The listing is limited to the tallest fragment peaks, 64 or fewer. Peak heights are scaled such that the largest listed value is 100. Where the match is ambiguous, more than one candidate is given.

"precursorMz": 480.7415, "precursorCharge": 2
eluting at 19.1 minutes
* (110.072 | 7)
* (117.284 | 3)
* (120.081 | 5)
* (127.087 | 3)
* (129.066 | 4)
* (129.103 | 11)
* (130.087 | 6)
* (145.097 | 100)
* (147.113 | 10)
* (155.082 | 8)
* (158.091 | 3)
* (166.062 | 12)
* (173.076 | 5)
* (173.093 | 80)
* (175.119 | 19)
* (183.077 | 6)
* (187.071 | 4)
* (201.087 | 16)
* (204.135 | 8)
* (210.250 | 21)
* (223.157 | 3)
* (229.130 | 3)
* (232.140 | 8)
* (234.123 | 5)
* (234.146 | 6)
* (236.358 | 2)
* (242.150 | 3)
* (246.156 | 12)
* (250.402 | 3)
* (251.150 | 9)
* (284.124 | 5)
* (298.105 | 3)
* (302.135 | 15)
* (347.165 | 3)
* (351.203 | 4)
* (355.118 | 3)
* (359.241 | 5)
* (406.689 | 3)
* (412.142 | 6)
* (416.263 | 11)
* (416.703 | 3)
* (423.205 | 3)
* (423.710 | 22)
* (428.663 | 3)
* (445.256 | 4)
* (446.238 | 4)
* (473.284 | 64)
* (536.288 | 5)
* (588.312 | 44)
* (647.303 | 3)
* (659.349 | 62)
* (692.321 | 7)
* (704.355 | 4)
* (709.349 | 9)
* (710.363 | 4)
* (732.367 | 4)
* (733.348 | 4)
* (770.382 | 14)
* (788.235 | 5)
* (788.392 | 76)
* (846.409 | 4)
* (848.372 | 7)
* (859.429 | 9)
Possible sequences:
  TAEADGGLAR (99%)
Molecular formula: C38H65N13O16
Error: +1.3 ppm
Explained intensity: 69%
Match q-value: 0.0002
Protein's organism: Homo sapiens
Order not fixed by the main ion series: none
Marked peaks:
- y1+, 175.12
- y2+, 246.16
- y3+, 359.24
- y4+, 416.26
- y5+, 473.28
- y6+, 588.31
- y7+, 659.35
- y8+, 788.39
- y9+, 859.43
- b2+, 173.09
- b3+, 302.14
- y1-NH3+, 158.09
- y2-NH3+, 229.13
- y8-H2O+, 770.38
- b2-H2O+, 155.08
- b3-H2O+, 284.12
- a2+, 145.10
- internal AE-H2O, 183.08
- internal AD, 187.07
- internal AE, 201.09
- internal GLA, 242.15

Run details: Organism(s): Homo sapiens. Digestion of the proteins employed trypsin. Tandem mass spectra were obtained on LTQ Orbitrap by means of HCD fragmentation.